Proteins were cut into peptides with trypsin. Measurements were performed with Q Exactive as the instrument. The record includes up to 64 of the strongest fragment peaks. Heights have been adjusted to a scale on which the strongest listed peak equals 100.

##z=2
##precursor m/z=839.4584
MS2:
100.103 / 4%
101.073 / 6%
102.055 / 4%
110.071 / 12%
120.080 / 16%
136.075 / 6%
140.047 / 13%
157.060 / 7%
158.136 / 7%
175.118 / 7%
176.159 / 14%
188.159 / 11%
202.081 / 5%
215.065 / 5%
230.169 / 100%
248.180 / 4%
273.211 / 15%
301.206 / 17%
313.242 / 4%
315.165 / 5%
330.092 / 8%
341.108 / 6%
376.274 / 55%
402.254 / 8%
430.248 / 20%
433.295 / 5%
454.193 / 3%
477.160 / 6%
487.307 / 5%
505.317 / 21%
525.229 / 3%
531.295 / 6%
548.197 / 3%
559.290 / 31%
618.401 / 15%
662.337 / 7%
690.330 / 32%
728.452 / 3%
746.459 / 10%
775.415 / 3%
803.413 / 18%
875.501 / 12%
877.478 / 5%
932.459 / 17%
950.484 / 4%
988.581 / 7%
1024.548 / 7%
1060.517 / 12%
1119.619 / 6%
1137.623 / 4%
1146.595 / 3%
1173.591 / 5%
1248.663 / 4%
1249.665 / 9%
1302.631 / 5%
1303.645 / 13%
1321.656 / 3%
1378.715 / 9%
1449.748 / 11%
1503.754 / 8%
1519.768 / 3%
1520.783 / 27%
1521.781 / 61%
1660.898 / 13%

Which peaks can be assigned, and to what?
102.055: immonium E, 230.169: cleaved tag, 273.211: a(1), 301.206: b(1), 376.274: y(1), 402.254: a(2), 430.248: b(2), 487.307: y(2)-H2O, 505.317: y(2), 531.295: a(3), 559.290: b(3), 618.401: y(3), 662.337: a(4), 690.330: b(4), 728.452: y(4)-H2O, 746.459: y(4), 775.415: a(5), 803.413: b(5), 875.501: y(5), 932.459: b(6), 988.581: y(6), 1060.517: b(7), 1119.619: y(7), 1173.591: b(8), 1248.663: y(8), 1302.631: b(9)

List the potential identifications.
(tmt)-AEEMIEQLEK(tmt) (almost certain)

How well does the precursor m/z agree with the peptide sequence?
Expected m/z 839.4603; deviation -2.3 ppm.